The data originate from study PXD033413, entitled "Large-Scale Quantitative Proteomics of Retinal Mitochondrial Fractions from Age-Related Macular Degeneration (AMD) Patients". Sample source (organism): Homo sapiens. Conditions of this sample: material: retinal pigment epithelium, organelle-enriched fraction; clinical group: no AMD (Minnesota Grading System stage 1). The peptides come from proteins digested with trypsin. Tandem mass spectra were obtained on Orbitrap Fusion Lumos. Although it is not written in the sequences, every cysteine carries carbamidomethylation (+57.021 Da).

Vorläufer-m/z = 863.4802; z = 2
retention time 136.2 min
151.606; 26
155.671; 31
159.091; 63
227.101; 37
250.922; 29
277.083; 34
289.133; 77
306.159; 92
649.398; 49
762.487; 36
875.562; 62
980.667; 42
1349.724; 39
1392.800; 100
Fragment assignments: 159.091 immonium W | 306.159 a2 | 649.398 y5 | 762.487 y6 | 875.562 y7 | 1392.800 y12
Sequence: WFTDTSIILFLNKK
ID confidence: 90%
Formula: C84H128N18O21 | Cleavages seen: 4 of 13 | Observed mass: 1724.946 Da